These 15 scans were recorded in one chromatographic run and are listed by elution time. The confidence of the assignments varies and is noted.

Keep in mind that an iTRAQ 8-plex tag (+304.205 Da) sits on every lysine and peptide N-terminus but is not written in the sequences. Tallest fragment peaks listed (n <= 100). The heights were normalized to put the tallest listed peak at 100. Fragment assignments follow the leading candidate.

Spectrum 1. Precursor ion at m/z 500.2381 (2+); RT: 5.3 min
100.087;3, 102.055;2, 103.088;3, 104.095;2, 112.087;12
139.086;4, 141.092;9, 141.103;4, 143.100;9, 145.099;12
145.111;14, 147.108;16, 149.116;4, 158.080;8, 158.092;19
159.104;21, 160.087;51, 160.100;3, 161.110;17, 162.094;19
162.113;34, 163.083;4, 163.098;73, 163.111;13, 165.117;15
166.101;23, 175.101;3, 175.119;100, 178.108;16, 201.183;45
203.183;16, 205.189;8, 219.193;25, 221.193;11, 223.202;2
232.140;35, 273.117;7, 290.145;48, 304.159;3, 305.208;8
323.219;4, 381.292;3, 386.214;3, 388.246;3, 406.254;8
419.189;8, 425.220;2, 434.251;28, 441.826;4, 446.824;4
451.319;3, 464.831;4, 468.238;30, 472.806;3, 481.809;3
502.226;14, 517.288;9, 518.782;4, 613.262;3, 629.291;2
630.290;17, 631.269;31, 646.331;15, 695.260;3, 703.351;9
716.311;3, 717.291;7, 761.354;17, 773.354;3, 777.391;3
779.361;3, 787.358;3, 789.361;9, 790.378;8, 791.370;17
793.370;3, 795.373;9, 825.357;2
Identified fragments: no ion series assigned
Shortlist: not identified

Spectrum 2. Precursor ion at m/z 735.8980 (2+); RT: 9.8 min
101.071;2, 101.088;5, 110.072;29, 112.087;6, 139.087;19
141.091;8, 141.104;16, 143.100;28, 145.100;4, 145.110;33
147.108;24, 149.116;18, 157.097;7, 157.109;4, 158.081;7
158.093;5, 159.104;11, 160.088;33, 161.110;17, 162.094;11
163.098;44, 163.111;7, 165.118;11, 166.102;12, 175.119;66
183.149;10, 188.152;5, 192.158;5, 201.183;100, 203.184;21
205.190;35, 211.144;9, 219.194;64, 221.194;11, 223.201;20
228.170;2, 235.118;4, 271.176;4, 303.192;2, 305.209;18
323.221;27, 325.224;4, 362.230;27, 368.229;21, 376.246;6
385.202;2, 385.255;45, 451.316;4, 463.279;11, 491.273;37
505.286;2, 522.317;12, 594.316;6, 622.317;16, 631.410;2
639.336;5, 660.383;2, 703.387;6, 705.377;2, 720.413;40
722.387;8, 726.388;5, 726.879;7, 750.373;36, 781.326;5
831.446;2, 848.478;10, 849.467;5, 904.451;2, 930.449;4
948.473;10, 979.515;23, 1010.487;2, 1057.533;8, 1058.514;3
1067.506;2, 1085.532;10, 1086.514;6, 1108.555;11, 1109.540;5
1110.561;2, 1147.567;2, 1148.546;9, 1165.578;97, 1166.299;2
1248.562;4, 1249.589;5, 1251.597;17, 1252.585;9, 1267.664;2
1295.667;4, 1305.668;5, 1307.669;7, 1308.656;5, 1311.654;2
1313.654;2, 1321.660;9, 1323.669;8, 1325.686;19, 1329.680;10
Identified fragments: no ion series assigned
Shortlist: unidentified

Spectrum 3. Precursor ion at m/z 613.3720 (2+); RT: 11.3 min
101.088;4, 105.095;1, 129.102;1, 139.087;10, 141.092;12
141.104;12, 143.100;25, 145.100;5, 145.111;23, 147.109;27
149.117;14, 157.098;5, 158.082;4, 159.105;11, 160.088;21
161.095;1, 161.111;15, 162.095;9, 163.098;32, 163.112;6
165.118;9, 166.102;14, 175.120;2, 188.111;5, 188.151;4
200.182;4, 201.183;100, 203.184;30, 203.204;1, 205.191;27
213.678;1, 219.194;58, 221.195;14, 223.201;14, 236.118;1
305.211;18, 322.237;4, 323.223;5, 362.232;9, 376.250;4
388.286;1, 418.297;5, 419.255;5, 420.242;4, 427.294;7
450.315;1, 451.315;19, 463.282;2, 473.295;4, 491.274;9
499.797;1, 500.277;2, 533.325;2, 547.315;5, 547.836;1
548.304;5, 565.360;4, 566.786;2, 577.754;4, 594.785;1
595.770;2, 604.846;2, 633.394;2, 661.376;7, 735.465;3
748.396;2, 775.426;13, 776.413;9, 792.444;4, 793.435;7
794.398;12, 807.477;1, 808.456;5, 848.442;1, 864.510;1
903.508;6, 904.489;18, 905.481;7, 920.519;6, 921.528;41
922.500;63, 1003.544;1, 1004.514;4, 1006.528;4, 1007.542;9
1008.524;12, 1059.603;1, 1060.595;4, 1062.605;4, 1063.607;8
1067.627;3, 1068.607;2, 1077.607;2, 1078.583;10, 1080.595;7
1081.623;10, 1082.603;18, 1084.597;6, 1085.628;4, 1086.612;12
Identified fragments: no ion series assigned
Shortlist: unknown

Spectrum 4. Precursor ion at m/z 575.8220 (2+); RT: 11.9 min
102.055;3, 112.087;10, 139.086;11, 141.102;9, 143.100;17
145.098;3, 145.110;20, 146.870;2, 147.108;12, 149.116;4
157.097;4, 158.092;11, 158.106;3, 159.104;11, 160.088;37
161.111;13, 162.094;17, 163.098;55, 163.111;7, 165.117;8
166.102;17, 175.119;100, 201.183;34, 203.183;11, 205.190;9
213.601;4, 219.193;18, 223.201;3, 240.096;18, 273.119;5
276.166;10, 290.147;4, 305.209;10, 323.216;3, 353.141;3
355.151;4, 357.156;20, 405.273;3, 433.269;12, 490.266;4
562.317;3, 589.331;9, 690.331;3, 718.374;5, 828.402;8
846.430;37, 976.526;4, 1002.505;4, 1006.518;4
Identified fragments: y1 at 175.119 | y2 at 290.147 | y4 at 490.266 | y5 at 589.331 | y6 at 718.374 | b1 at 433.269 | b2 at 562.317 | b6 at 976.526 | y1-NH3 at 158.092 | y2-NH3 at 273.119 | a1 at 405.273 | Imm-E at 102.055 | Imm-R-NH3 at 112.087
Shortlist: {"QEVSIDR": "70%"}

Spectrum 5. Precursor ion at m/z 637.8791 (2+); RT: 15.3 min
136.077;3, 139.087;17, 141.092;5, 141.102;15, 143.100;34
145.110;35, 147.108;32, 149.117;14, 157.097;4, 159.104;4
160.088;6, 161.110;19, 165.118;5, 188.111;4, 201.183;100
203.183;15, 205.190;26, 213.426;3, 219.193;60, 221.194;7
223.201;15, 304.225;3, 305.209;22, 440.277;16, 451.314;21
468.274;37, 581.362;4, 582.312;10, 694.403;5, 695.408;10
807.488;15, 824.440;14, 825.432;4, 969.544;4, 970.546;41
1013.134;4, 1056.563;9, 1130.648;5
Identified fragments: no ion series assigned
Shortlist: unassigned

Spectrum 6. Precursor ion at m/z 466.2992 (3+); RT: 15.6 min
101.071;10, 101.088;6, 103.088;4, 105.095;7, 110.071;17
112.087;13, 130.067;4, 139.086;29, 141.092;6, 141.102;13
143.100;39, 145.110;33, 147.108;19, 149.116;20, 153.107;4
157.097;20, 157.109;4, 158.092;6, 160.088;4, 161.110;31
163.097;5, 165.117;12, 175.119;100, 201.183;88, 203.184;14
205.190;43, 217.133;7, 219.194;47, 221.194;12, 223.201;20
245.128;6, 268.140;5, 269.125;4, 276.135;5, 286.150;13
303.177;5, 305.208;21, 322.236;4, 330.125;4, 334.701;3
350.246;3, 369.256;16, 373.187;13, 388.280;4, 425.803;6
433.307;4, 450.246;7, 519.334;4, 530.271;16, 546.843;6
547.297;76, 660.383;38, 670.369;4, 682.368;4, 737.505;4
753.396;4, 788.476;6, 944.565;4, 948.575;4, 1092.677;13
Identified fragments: no ion series assigned
Shortlist: unidentified

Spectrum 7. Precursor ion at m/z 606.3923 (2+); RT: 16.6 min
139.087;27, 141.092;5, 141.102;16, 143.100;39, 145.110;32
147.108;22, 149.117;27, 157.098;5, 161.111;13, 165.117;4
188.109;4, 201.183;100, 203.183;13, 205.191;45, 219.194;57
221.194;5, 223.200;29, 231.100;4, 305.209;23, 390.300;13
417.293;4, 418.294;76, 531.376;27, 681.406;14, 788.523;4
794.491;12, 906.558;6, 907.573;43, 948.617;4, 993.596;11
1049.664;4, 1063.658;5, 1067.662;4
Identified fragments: no ion series assigned
Shortlist: unidentified

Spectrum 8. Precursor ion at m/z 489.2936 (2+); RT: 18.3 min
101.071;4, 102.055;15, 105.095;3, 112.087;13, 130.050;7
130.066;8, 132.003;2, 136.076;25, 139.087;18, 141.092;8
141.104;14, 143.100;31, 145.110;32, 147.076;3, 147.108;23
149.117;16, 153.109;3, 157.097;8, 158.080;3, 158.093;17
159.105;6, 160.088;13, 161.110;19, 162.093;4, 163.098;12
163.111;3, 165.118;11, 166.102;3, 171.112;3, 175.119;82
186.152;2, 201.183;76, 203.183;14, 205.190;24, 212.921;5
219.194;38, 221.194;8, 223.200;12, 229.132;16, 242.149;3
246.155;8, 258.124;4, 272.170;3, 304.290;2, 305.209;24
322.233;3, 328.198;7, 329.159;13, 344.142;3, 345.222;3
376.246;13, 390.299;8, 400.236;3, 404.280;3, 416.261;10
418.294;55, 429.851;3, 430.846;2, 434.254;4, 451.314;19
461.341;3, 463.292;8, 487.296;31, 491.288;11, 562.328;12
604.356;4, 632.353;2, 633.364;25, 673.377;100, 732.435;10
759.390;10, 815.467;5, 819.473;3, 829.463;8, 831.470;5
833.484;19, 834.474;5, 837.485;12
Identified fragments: no ion series assigned
Shortlist: not identified

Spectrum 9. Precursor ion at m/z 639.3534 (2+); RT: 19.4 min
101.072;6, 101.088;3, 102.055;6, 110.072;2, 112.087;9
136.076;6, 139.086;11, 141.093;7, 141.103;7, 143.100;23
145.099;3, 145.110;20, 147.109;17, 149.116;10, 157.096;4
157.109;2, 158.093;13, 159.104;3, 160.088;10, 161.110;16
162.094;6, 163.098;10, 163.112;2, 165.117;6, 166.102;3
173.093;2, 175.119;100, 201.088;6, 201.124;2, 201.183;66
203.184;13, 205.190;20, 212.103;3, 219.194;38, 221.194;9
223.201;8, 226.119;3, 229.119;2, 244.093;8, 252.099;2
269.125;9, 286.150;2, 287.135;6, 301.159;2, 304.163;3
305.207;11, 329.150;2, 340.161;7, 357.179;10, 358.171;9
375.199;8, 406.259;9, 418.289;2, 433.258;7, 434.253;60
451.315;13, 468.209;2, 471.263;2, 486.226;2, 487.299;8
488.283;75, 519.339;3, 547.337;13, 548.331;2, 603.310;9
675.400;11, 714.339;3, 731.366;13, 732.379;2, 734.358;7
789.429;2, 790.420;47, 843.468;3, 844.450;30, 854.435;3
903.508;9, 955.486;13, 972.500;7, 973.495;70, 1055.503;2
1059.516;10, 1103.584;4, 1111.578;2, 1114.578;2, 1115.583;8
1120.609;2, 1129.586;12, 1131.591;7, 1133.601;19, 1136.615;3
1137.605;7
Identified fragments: y1 at 175.119 | y2 at 304.163 | y3 at 375.199 | y4 at 488.283 | y6 at 731.366 | y7 at 844.450 | b1 at 434.253 | b2 at 547.337 | b4 at 790.420 | b5 at 903.508 | b7 at 1103.584 | y1-H2O at 157.109 | y1-NH3 at 158.093 | y2-H2O at 286.150 | y2-NH3 at 287.135 | y3-NH3 at 358.171 | y6-NH3 at 714.339 | y6-H2O++ at 357.179 | a1 at 406.259 | a2 at 519.339 | Imm-E at 102.055 | Imm-R-NH3 at 112.087
Shortlist: {"ELENLAER": "25%", "ELENALER": "10%"}
The order of two neighbouring residues is in doubt.

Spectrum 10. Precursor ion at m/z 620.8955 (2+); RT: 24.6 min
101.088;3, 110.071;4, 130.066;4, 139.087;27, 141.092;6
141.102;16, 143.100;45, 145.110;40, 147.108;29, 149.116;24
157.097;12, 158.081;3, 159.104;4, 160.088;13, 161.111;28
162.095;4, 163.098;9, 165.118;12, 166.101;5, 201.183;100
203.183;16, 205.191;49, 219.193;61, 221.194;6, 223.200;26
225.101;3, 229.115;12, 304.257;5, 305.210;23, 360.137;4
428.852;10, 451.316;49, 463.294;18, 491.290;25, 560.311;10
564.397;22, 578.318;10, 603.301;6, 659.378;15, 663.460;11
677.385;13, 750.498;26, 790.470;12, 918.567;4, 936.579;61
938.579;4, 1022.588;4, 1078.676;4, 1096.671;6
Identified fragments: no ion series assigned
Shortlist: no peptide assigned

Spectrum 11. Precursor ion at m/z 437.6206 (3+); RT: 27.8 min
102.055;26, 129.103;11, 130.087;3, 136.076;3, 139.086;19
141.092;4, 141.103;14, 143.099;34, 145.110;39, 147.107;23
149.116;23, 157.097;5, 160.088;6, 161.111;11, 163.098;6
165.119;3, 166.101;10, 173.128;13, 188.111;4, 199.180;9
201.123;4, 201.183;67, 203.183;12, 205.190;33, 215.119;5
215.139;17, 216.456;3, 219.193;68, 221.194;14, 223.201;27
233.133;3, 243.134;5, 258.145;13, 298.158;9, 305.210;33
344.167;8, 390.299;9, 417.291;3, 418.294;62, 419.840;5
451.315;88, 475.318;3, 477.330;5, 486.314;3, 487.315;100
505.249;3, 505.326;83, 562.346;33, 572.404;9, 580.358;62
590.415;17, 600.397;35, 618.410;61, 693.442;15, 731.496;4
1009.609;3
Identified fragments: no ion series assigned
Shortlist: unknown

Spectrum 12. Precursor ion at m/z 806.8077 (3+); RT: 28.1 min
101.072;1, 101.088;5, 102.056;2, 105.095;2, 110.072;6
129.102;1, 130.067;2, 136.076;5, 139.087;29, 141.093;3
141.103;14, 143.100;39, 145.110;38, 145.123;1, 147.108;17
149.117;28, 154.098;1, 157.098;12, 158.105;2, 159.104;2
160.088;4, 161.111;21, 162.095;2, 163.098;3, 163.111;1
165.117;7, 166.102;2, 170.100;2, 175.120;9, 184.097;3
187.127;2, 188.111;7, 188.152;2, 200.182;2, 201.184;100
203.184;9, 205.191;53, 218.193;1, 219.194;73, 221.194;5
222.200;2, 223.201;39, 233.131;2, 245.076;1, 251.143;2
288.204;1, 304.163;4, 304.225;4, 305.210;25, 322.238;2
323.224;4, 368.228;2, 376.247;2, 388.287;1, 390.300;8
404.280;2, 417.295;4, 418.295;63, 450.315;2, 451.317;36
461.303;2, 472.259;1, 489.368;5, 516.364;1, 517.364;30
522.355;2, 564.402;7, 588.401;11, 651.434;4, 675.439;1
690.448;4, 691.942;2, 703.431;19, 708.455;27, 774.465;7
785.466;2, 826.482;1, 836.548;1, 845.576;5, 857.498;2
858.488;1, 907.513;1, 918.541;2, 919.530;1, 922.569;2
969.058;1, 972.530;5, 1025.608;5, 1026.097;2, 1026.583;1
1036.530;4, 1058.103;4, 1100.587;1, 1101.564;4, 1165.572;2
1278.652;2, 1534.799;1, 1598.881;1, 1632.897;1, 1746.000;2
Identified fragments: no ion series assigned
Shortlist: no confident match

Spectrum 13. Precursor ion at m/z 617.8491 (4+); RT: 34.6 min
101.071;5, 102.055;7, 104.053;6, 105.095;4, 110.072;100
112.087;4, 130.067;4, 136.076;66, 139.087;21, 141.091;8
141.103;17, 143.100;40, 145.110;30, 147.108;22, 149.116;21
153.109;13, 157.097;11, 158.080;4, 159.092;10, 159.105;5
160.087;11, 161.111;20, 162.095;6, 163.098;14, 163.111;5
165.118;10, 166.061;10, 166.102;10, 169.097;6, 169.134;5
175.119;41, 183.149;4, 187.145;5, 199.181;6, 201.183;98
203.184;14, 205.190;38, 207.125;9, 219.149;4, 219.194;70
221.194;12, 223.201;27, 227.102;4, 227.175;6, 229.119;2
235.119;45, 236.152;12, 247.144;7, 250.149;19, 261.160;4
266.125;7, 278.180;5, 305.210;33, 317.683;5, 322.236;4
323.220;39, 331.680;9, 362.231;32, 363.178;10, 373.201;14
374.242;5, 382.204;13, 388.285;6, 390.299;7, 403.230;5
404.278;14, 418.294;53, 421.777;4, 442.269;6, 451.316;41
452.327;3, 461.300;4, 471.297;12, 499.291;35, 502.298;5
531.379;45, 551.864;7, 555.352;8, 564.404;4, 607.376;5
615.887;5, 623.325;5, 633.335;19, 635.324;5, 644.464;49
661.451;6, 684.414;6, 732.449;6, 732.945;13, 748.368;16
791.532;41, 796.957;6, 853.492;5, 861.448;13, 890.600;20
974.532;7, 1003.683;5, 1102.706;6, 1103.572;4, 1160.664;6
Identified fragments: no ion series assigned
Shortlist: none found

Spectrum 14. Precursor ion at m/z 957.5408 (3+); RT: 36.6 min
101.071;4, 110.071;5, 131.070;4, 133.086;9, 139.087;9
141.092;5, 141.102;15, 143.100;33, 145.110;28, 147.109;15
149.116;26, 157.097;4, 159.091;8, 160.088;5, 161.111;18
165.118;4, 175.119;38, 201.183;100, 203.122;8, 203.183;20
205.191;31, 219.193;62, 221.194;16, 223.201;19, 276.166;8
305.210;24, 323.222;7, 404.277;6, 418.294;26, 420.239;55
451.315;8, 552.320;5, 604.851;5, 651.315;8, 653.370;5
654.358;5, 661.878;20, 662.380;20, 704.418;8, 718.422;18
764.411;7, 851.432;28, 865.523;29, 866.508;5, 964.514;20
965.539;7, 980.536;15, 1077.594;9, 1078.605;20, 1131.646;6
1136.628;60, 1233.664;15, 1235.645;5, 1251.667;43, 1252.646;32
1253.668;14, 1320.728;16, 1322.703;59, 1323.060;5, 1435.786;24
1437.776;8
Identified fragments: y1 at 175.119 | y6 at 651.315 | y7 at 764.411 | y8 at 851.432 | y9 at 964.514 | y10 at 1077.594 | y12 at 1233.664 | y13 at 1320.728 | b1 at 418.294 | Imm-Q at 101.071 | cleaved tag at 305.210
Shortlist: {"IKSEDGQALSGVLLSLSGGQFR": "90%"}

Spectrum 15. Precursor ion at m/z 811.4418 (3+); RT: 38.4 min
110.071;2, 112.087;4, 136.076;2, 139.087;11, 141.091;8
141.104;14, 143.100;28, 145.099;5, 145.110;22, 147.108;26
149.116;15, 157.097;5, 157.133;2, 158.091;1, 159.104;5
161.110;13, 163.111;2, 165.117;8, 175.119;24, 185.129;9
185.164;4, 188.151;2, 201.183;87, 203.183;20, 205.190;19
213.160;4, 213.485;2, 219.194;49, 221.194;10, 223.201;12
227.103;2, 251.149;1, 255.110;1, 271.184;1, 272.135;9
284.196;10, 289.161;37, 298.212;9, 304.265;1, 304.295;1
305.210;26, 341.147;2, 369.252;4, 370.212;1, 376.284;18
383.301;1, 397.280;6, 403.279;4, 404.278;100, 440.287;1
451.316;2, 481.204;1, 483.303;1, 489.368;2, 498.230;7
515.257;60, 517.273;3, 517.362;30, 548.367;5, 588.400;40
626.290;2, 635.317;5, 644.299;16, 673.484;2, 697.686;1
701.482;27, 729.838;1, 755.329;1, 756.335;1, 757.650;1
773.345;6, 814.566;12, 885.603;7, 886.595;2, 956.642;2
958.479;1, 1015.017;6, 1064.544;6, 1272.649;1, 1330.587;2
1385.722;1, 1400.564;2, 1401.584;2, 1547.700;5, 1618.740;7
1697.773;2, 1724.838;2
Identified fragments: no ion series assigned
Shortlist: unassigned

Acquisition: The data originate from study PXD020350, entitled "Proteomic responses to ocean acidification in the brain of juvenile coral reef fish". The biological source of the sample is Acanthochromis polyacanthus. Sample conditions: material: whole brain; time: juvenile, 5 weeks old; extract: protein, tryptic peptides, SCX fractionated; mixed channels: control and elevated CO2 (short-term, long-term, inter-generational) for sensitive and tolerant parental phenotypes. Digestion protease: trypsin. Instrument used: Q Exactive HF.